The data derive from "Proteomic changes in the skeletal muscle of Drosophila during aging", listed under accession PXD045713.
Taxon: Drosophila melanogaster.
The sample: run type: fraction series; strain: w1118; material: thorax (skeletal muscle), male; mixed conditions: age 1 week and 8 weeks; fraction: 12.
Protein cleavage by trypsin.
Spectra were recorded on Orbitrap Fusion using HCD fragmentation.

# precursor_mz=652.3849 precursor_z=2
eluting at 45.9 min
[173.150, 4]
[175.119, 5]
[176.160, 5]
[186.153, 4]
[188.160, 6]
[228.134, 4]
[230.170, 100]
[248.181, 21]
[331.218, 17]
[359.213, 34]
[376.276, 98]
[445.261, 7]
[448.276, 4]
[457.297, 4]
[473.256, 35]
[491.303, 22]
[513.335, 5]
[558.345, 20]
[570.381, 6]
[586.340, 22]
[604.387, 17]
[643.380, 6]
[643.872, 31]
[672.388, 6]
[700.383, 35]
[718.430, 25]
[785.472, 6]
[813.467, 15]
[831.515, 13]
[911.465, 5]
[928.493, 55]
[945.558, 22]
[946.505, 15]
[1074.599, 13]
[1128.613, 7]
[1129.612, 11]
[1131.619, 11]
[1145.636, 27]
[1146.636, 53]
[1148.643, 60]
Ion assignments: {"376.276": "y1+ +K(tmt)", "491.303": "y2+ +D", "604.387": "y3+ +L", "718.430": "y4+ +N", "831.515": "y5+ +L", "945.558": "y6+ +N", "359.213": "b1+ +(tmt)-E", "473.256": "b2+ +N", "586.340": "b3+ +L", "700.383": "b4+ +N", "813.467": "b5+ +L", "928.493": "b6+ +D", "911.465": "b6-NH3+", "331.218": "a1+", "445.261": "a2+", "558.345": "a3+", "672.388": "a4+", "785.472": "a5+", "643.380": "precursor-H2O++", "643.872": "precursor-NH3++", "228.134": "int. NL", "230.170": "intact tag"}
Likeliest peptide: (tmt)-ENLNLDK(tmt)
Reliability: confident
Modifications: a TMT 6/10/11-plex tag on the N-terminus and a TMT 6/10/11-plex tag on K7 | Formula: C51[13C]8H100N12[15N]2O18 | Calculated monoisotopic mass: 1302.7549 Da | Precursor error: +0.3 ppm | Explained intensity: 70% | Residues the ladder does not order: none